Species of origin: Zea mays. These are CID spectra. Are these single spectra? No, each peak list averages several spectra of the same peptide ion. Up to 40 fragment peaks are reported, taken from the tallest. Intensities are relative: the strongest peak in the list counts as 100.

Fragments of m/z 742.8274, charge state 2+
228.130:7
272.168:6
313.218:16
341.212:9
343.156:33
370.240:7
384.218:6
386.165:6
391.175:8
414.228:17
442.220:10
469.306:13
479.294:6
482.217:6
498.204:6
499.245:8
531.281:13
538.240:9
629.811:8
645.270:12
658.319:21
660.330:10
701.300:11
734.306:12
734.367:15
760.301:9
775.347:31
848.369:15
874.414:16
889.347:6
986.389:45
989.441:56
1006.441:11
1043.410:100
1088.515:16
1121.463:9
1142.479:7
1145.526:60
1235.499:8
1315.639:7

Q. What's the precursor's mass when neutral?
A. 1483.640 Da [(m/z − 1.00728) × 2].

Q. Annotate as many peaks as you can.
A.
| m/z | ion |
|---|---|
| 343.156 | b3 |
| 386.165 | int DNVG |
| 414.228 | a4 |
| 442.220 | b4 |
| 482.217 | b5-17 |
| 498.204 | y3 |
| 499.245 | b5 |
| 645.270 | y4 |
| 734.306 | parent-17^2 |
| 760.301 | y5 |
| 889.347 | y6 |
| 986.389 | y7 |
| 1043.410 | y8 |
| 1142.479 | y9 |

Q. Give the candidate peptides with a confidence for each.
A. LDNVGPEDFYC[Carbamidomethyl]R
Match confidence: very high
Lower-ranked matches: none close

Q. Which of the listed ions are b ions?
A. b3, b4 and b5.